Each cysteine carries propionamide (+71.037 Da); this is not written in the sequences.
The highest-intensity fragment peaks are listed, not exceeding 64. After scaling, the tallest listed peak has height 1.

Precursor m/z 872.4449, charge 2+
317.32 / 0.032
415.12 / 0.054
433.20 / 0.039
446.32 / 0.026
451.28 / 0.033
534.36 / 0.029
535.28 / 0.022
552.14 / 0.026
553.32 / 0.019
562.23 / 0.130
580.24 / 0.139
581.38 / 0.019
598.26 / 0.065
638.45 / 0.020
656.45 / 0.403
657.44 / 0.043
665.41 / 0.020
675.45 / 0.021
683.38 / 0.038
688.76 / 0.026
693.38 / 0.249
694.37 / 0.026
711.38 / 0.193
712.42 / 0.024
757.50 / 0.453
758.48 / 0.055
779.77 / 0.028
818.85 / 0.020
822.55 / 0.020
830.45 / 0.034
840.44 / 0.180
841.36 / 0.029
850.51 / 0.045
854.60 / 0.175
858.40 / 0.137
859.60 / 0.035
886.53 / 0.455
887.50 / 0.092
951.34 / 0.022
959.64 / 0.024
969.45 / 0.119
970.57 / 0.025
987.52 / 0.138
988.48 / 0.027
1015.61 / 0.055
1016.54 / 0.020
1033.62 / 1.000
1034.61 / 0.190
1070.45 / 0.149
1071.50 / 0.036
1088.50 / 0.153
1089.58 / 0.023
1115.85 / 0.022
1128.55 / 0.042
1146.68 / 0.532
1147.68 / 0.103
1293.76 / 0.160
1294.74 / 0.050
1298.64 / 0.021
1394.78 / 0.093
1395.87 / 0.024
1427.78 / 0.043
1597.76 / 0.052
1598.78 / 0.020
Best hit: EGYTFLFETPLEGLK
Probability correct: 0.99
Precursor mass error: -0.8 ppm; Share of listed intensity explained: 86%; Bonds covered: 9 of 14; Precursor neutral mass: 1742.875 Da; Residues whose order the peaks leave open: E1-Y3, P10-L11, G13-K15
Identified fragments: 317.32 (y3), 446.32 (y4), 656.45 (y6), 757.50 (y7), 886.53 (y8), 1033.62 (y9), 1146.68 (y10), 1293.76 (y11), 1394.78 (y12), 451.28 (b4), 598.26 (b5), 711.38 (b6), 858.40 (b7), 987.52 (b8), 1088.50 (b9), 1298.64 (b11), 1427.78 (b12), 638.45 (y6-H2O), 1015.61 (y9-H2O), 433.20 (b4-H2O), 580.24 (b5-H2O), 693.38 (b6-H2O), 840.44 (b7-H2O), 969.45 (b8-H2O), 1070.45 (b9-H2O), 683.38 (a6), 830.45 (a7), 581.38 (b5-H2O isotope), 657.44 (y6 isotope), 712.42 (b6 isotope), 758.48 (y7 isotope), 841.36 (b7-H2O isotope), 887.50 (y8 isotope), 970.57 (b8-H2O isotope), 988.48 (b8 isotope), 1034.61 (y9 isotope), 1071.50 (b9-H2O isotope), 1089.58 (b9 isotope), 1147.68 (y10 isotope), 1294.74 (y11 isotope), 1395.87 (y12 isotope)

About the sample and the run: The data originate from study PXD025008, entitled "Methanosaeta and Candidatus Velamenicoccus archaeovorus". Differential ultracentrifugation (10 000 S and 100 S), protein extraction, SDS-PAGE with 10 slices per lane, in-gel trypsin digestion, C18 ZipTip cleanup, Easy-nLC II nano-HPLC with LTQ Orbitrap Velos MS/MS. The sample: run type: fraction series; organism: Methanosaeta and Candidatus Velamenicoccus archaeovorus (enrichment culture); material: cells; medium: methanogenic medium with limonene as carbon source; fraction: gel slice 10. Protein digestion was performed with trypsin. Instrument: LTQ Orbitrap Velos; fragmentation: CID. The fragment scans are low resolution (about ±0.5 m/z).